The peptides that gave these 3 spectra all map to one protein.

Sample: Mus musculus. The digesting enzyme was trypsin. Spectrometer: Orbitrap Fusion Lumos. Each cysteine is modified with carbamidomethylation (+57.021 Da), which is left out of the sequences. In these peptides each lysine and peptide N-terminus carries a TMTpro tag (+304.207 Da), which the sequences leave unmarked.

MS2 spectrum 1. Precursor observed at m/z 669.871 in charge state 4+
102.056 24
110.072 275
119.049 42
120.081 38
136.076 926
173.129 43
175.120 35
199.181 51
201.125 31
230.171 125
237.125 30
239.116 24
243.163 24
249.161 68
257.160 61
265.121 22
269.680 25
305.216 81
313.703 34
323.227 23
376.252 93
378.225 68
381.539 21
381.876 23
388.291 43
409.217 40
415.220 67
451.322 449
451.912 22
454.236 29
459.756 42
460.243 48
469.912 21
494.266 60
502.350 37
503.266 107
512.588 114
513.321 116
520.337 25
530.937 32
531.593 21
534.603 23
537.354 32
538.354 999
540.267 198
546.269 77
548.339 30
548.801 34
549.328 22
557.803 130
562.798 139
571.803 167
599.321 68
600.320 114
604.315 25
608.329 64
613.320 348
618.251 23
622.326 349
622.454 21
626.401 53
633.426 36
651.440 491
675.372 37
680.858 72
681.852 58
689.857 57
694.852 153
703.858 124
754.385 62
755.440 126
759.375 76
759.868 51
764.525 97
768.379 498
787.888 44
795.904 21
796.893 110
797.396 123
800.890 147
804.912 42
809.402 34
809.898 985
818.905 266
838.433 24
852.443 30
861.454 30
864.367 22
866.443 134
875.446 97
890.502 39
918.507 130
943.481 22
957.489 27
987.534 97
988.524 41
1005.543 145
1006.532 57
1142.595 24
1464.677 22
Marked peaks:
102.056 imm. E
110.072 imm. H
136.076 imm. Y
173.129 int(LS-28)
201.125 int(LS)
237.125 int(TY-28)
239.116 int(HT)
257.160 b2^2
265.121 int(TY)
269.680 y2^2
305.216 tag ion
313.703 b3^2
376.252 b1
378.225 b4^2
381.539 b7^3
381.876 b7^3 M+1
415.220 b8^3
451.322 y1
459.756 b5^2
494.266 b6-18^2
512.588 b10^3
538.354 y2
546.269 b11^3
562.798 b7-18^2
571.803 b7^2
613.320 b8-18^2
622.326 b8^2
626.401 b3
633.426 y3-18
651.440 y3
694.852 b9-18^2
703.858 b9^2
755.440 b4
759.375 b10-18^2
764.525 y4
768.379 b10^2
809.898 b11-18^2
818.905 b11^2
866.443 b12-18^2
875.446 b12^2
918.507 b5
987.534 b6-18
1005.543 b6
1142.595 b7
Interpretation: AHLEYSHTYETLYILSK (0.99)

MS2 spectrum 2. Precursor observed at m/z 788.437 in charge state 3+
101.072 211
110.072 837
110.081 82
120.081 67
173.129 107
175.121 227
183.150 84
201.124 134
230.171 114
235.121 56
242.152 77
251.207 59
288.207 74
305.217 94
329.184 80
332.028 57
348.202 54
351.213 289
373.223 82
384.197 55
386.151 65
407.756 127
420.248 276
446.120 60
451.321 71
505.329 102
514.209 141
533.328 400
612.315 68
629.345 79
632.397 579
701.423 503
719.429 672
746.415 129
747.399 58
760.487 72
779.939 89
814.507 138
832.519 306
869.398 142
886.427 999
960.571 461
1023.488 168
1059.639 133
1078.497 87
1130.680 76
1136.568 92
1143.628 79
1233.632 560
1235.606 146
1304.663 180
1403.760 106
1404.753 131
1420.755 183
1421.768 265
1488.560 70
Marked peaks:
101.072 imm. Q
110.072 imm. H
173.129 int(SL-28)
175.121 y1
201.124 int(SL)
235.121 int(HP)
242.152 int(LQ)
305.217 tag ion
329.184 int(SLQ)
373.223 y3
386.151 int(PCQ)
420.248 b1
505.329 a2
514.209 int(PCQQ)
533.328 b2
612.315 y5-17
629.345 y5
632.397 b3
701.423 b4-18
719.429 b4
814.507 b5-18
832.519 b5
869.398 y7-17
886.427 y7
960.571 b6
1023.488 y8
1059.639 b7
1130.680 b8
1136.568 y9
1233.632 y10
1304.663 y11
Interpretation: DIVSLQVAPLHPCQQPTR (0.99)

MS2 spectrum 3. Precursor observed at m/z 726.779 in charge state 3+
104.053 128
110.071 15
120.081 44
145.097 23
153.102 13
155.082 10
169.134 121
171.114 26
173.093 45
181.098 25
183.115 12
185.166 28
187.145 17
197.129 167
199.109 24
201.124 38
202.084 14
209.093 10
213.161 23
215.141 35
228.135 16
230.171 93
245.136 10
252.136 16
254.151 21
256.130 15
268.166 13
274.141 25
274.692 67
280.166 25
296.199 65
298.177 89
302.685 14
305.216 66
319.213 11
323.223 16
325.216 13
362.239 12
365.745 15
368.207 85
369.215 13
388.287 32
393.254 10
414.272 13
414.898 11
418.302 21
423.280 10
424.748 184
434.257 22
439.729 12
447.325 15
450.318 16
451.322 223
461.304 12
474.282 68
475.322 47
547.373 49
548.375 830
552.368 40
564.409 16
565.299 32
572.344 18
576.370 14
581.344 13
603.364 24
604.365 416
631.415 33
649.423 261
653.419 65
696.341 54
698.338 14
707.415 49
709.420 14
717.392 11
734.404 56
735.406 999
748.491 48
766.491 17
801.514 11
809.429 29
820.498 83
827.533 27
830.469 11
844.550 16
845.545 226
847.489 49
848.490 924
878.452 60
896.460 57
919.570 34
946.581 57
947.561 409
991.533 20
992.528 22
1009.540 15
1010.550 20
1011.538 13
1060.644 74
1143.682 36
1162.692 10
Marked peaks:
104.053 imm. M
145.097 int(TA-28)
155.082 int(TA-18)
169.134 int(PV-28)
171.114 int(TP-28)
173.093 int(TA)
181.098 int(TP-18)
183.115 int(VT-18)
185.166 int(LV-28)
187.145 int(LT-28)
197.129 int(PV)
199.109 int(TP)
201.124 int(VT)
213.161 int(LV)
215.141 int(LT)
256.130 int(TAT-18)
274.141 int(TAT)
274.692 y2^2
280.166 int(TPV-18)
298.177 int(TPV)
305.216 tag ion
325.216 y3^2
362.239 b1
365.745 y4-18^2
369.215 int(ATPV)
414.272 y5-18^2
423.280 y5^2
447.325 a2
451.322 y1
475.322 b2
548.375 y2
576.370 a3
604.365 b3
631.415 y3-18
649.423 y3
707.415 a4
717.392 b4-18
735.406 b4
748.491 y4
820.498 a5
827.533 y5-18
845.545 y5
848.490 b5
919.570 a6
947.561 b6
1060.644 b7
1143.682 b8-18
Interpretation: GLEMLVLTATPVTPK (0.99)
Probable co-eluting peptide: EMMLSIINSSITTK, charge 3, m/z 726.08; its peaks: y2 552.368, b2 565.299, y3 653.419, b3 696.341, b4 809.429, b5 896.460, b6 1009.540

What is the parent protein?
F-box only protein 41 (Fbxo41, Q6NS60).

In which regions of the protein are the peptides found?
AHLEYSHTYETLYILSK (27-43), DIVSLQVAPLHPCQQPTR (710-727), GLEMLVLTATPVTPK (794-808).

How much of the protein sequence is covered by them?
A total of 50 of 873 residues (6%).